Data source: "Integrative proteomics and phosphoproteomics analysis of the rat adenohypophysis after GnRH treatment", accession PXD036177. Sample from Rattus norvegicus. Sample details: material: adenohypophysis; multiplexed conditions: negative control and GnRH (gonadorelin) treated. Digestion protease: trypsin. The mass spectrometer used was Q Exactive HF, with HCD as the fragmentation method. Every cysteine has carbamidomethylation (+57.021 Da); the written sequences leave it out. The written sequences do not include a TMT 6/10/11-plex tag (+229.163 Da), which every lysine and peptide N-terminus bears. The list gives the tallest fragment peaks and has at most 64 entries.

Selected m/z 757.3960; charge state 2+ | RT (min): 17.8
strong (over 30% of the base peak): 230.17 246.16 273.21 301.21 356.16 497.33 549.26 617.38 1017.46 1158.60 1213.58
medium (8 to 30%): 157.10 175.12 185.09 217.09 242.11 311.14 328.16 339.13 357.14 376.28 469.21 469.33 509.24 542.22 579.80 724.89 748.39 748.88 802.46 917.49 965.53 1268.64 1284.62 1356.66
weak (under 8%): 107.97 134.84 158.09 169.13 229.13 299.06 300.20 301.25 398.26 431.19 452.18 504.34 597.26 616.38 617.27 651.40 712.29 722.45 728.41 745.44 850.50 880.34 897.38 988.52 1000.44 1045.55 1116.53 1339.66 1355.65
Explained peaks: 175.12: y1, 246.16: y2, 549.26: y5, 1017.46: y10, 509.24: y10++, 1116.53: y11, 1213.58: y12, 301.21: b1, 398.26: b2, 497.33: b3, 651.40: b5, 722.45: b6, 850.50: b7, 965.53: b8, 1268.64: b11, 158.09: y1-NH3, 229.13: y2-NH3, 1000.44: y10-NH3, 273.21: a1, 469.33: a3, 748.39: parent-H2O++, 748.88: parent-NH3++, 469.21: internal PGAQN[Deamidated], 230.17: tag ion
Candidate peptides:
* APVPGAQN[Deamidated]SSEAR (confident)
Modifications: deamidation on N8
Elemental formula: C60[13C]4H105N18[15N]O23
Backbone bonds with an ion: 9 of 12
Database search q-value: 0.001
Observed mass: 1512.777 Da
Residues whose order the peaks leave open: P4-G5, S9-E11